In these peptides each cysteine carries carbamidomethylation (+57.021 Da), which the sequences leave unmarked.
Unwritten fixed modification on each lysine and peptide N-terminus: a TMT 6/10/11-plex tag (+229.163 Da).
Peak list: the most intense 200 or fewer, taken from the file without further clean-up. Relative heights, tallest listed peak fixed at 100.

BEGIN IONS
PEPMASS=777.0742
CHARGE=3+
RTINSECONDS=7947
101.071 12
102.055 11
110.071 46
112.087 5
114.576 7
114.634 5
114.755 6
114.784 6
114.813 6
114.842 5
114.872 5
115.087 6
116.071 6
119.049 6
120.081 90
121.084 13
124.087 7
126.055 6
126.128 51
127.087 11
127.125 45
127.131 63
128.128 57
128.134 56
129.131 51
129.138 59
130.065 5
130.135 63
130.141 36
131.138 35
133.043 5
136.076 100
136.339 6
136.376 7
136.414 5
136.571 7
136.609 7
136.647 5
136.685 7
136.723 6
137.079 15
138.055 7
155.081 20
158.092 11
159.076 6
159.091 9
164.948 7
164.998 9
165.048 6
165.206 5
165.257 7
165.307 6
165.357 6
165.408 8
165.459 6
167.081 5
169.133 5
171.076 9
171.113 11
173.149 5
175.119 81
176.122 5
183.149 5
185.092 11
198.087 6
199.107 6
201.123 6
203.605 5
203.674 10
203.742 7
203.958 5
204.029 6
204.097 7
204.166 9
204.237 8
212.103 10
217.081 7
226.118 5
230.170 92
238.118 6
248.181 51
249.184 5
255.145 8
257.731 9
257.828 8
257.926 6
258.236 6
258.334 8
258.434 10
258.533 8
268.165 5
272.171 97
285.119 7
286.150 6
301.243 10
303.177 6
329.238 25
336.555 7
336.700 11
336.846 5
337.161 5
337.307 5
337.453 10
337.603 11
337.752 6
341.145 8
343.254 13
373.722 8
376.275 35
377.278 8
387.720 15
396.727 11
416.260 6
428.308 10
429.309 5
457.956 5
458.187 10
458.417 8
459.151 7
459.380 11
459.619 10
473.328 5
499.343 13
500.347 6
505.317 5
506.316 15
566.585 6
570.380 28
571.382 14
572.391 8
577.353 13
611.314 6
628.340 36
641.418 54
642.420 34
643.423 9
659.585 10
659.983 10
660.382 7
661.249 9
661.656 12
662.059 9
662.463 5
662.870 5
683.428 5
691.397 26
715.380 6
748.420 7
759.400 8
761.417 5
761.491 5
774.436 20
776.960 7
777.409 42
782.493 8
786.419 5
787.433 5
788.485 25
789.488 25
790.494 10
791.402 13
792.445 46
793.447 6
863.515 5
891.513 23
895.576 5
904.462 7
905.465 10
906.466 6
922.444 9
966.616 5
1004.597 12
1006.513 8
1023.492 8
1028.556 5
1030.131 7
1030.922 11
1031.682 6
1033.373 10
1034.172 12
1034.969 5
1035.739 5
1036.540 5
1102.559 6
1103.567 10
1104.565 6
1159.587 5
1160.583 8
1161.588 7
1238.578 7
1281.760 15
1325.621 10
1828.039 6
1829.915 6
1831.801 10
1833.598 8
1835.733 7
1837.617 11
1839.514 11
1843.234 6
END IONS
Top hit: LYANTVLSGGTTMYPGIADR
Est. probability: 50%
Other candidates: LYANTVLSGGTTMYPGLADR (confidence 50%)
Precursor neutral mass: 2328.201 Da
Matched peaks, assuming the first: 175.12 y1, 628.34 y6, 791.40 y7, 922.44 y8, 1023.49 y9, 1238.58 y12, 1325.62 y13, 343.25 b1, 506.32 b2, 577.35 b3, 691.40 b4, 792.45 b5, 891.51 b6, 1004.60 b7, 158.09 y1-NH3, 136.57 y2-H2O++, 611.31 y6-NH3, 774.44 b5-H2O, 863.52 a6, 268.17 int. PGI, 112.09 R-NH3 immonium, 136.08 Y immonium, 230.17 cleaved tag, 126.13 reporter, 127.13 reporter, 127.13 reporter, 128.13 reporter, 128.13 reporter, 129.13 reporter, 129.14 reporter, 130.14 reporter, 130.14 reporter, 131.14 reporter, 176.12 y1 13C, 793.45 b5 13C

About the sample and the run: The sample was obtained from Mus musculus. The sample: material: primary lung fibroblasts; tmt channels: control, hypoosmotic, hyperosmotic, low temperature, high temperature (duplicates) mixed in one run. Proteolysis was carried out with trypsin. Fragmentation was carried out by HCD, with Q Exactive as the instrument.